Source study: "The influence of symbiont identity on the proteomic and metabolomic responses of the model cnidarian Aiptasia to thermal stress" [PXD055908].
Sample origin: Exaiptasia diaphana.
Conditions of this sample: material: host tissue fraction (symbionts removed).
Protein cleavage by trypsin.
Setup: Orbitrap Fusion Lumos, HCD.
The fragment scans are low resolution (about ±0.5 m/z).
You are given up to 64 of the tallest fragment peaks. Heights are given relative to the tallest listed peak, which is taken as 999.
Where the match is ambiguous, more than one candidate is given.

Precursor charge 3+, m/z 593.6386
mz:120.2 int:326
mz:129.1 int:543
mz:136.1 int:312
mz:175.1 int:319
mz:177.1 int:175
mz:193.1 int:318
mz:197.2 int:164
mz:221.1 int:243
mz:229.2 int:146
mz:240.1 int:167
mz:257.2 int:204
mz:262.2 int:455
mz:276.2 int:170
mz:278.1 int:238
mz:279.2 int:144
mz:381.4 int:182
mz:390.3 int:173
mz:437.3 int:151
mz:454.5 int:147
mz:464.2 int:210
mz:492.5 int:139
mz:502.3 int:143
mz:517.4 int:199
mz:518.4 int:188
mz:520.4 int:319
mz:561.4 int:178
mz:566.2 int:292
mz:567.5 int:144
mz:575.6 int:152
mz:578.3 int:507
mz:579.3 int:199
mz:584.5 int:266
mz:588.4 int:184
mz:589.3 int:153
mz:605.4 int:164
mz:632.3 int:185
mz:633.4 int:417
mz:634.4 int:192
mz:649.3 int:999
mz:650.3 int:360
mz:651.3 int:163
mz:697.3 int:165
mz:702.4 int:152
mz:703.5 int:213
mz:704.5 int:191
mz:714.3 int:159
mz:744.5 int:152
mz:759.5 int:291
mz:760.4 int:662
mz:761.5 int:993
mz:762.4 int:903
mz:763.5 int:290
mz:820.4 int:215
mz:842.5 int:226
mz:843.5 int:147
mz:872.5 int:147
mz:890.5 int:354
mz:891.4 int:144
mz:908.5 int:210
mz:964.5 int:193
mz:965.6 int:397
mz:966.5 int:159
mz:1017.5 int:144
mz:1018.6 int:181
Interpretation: KYDILQQQLANSDSR (99%)
Mass error: -1.1 ppm | Intensity explained: 43% | Bonds covered: 10 of 14 | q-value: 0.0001 | Order taken from the database: K1-I4, S12-D13
Ion assignments:
m/z 136.1: Y immonium
m/z 175.1: y_1
m/z 262.2: y_2
m/z 381.4: b_6 2+
m/z 464.2: y_4
m/z 502.3: b_4-H2O
m/z 520.4: b_4
m/z 578.3: y_5
m/z 579.3: y_5 isotope
m/z 605.4: a_5
m/z 632.3: y_6-NH3
m/z 633.4: b_5
m/z 634.4: b_5 isotope
m/z 649.3: y_6
m/z 650.3: y_6 isotope
m/z 744.5: y_13 2+ or b_6-NH3
m/z 759.5: b_13 2+
m/z 761.5: b_6
m/z 872.5: y_8-H2O or b_7-NH3
m/z 890.5: y_8
m/z 891.4: y_8 isotope
m/z 1017.5: b_8
m/z 1018.6: y_9